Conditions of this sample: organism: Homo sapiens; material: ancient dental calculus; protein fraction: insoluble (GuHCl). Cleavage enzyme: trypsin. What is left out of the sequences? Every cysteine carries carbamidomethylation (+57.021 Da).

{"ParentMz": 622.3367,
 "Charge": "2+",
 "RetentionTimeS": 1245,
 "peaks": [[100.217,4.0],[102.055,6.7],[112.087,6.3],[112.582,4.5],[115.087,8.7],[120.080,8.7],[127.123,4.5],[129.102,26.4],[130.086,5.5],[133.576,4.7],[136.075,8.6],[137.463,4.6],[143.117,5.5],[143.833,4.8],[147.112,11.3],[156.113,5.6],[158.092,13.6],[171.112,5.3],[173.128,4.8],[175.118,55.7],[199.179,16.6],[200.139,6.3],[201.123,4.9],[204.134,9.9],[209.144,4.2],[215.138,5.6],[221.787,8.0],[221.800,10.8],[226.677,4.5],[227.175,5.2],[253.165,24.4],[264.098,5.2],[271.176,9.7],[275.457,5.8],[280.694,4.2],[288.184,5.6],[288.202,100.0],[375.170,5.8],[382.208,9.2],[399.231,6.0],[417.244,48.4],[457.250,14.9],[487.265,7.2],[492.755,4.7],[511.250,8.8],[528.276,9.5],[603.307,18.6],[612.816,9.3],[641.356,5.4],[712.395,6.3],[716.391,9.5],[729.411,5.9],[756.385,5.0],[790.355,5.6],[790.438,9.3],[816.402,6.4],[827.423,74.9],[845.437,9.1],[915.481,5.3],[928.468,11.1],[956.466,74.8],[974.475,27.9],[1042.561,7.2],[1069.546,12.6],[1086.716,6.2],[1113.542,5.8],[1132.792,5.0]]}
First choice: TLGQQLN[Deamidated]AELR 0.90
Modified residues: deamidation on N7 | Backbone bonds with an ion: 7 of 10 | Residues the ladder does not order: T1-L2, G3-Q5
Assigned peaks: {"175.118": "y1", "288.202": "y2", "417.244": "y3", "603.307": "y5", "716.391": "y6", "215.138": "b2", "528.276": "b5", "641.356": "b6", "756.385": "b7", "827.423": "b8", "956.466": "b9", "1069.546": "b10", "158.092": "y1-NH3", "271.176": "y2-NH3", "399.231": "y3-H2O", "382.208": "b4-H2O", "511.250": "b5-NH3", "928.468": "a9", "143.117": "internal LG-CO", "171.112": "internal LG", "102.055": "imm(E)", "112.087": "imm(R-NH3)"}